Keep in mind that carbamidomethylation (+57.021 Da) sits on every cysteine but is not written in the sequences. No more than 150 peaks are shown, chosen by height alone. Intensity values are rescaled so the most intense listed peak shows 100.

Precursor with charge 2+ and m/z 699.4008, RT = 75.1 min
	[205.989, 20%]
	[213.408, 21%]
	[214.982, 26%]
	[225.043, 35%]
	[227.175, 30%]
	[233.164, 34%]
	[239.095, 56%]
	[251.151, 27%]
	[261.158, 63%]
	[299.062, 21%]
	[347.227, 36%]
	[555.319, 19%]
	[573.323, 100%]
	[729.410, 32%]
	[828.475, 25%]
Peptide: ILEDVVGVPEK[+72.0211]K
Estimated probability: 0.35
Also possible: none in contention
Neutral mass: 1396.787 Da
Identified fragments: [(227.175, "b2"), (347.227, "y2"), (555.319, "y4-18"), (573.323, "y4"), (729.410, "y6"), (828.475, "y7")]

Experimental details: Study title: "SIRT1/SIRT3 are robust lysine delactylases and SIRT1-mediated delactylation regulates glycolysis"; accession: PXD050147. organism=Homo sapiens. Conditions of this sample: strain: HepG2; material: cells; health: hepatoblastoma; genotype: wild type; extract: lysine lactylation peptide enrichment (pan anti-Kla). The sample was digested using trypsin. The spectra come from Q Exactive HF, and fragmentation was by HCD.